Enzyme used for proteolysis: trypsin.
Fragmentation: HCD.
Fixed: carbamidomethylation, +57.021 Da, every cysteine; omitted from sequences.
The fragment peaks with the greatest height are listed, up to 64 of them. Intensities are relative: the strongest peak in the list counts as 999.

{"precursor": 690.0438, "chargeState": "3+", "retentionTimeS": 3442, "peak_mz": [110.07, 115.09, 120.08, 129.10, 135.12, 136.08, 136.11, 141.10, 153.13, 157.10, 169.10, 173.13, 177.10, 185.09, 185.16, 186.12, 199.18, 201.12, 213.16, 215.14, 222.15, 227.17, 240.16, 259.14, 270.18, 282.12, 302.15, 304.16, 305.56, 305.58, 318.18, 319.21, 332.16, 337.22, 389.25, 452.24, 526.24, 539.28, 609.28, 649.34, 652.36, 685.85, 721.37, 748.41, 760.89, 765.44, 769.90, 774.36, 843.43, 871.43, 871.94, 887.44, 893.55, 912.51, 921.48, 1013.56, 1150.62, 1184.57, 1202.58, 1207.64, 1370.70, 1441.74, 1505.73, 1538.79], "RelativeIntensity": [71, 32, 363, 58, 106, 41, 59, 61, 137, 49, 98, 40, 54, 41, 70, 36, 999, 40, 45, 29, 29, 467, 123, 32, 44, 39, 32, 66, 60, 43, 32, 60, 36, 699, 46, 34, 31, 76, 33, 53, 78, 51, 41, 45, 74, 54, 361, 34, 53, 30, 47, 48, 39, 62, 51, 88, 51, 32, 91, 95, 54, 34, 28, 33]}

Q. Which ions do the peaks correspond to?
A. 153.13 = y1 +K[Label:13C(6)], 240.16 = y2 +S, 337.22 = y3 +P, 452.24 = y4 +D, 539.28 = y5 +S, 652.36 = y6 +L, 765.44 = y7 +I, 912.51 = y8 +F, 1013.56 = y9 +T, 1150.62 = y10 +H, 1207.64 = y11 +G, 1370.70 = y12 +Y, 685.85 = y12^2, 1441.74 = y13 +A, 721.37 = y13^2, 1538.79 = y14 +P, 769.90 = y14^2, 843.43 = y15^2 +F, 871.94 = y16^2 +G, 921.48 = y17^2 +V, 227.17 = b2 +LI, 135.12 = y1-H2O, 136.11 = y1-NH3, 222.15 = y2-H2O, 319.21 = y3-H2O, 760.89 = y14-H2O^2, 199.18 = a2, 129.10 = internal-VG-CO, 141.10 = internal-PA-CO, 157.10 = internal-VG, 169.10 = internal-PA, 173.13 = internal-LS-CO, 185.09 = internal-PS, 185.16 = internal-IV-CO, 201.12 = internal-LS, 213.16 = internal-IV, 270.18 = internal-IVG, 302.15 = internal-GFP, 304.16 = internal-VGF, 332.16 = internal-PAY, 526.24 = internal-PAYGH, 110.07 = immonium H, 120.08 = immonium F, 136.08 = immonium Y

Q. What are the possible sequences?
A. LIVGFPAYGHTFILSDPSK[Label:13C(6)]
Probability: 99%

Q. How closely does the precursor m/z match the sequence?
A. The calculated m/z equals 690.0452; accordingly, the error equals -2.0 ppm.

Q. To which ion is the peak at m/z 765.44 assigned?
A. m/z 765.44 = y7; the last 7 residues (ILSDPSK), charge 1+.